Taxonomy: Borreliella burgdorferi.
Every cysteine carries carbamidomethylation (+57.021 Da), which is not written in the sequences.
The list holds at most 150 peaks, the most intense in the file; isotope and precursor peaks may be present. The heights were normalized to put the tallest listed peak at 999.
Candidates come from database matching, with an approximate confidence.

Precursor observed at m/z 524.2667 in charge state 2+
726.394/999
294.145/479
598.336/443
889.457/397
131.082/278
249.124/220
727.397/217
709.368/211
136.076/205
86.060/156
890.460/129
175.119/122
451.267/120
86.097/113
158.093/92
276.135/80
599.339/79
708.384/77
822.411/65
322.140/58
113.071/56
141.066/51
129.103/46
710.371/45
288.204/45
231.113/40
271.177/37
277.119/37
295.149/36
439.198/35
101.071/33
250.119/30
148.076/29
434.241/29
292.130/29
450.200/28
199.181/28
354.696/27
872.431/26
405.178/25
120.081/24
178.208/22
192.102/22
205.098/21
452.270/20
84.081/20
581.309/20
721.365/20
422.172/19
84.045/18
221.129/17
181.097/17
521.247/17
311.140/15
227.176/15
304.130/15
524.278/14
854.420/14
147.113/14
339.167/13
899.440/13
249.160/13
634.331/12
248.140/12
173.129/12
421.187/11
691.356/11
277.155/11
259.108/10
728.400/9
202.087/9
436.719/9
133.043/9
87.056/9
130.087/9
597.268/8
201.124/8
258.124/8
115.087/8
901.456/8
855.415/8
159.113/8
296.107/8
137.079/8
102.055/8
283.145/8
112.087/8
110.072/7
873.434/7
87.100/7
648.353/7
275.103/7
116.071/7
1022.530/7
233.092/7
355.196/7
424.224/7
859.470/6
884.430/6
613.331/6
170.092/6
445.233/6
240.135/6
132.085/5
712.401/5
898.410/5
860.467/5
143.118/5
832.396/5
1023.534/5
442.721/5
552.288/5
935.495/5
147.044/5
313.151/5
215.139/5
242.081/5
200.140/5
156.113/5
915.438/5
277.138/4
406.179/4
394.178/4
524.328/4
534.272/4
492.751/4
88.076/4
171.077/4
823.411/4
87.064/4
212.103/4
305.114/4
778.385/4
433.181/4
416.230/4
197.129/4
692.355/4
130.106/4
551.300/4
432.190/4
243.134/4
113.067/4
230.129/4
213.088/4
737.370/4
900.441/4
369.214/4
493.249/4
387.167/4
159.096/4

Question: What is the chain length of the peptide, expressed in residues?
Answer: Length: 7 residues.

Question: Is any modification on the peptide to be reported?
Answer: Affirmative: acetylation on the N-terminus and phosphorylation on T3.

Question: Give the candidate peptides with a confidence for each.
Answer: [Acetyl]-IIT[Phospho]FYIR (prob. 99%)

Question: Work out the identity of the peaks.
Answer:
86.097: immonium L/I
87.100: immonium L/I 13C
112.087: immonium R-NH3
120.081: immonium F
136.076: immonium Y
137.079: immonium Y 13C
158.093: y1-NH3
159.096: y1-NH3 13C
175.119: y1
271.177: y2-NH3
288.204: y2
424.224: int FYI
432.190: b3-H2O
434.241: y3-NH3
450.200: b3
451.267: y3
452.270: y3 13C
581.309: y4-NH3
597.268: b4
598.336: y4
599.339: y4 13C

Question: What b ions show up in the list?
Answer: b3 and b4.

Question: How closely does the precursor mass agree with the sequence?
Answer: Theoretical m/z = 524.2674, thus error = -1.3 ppm.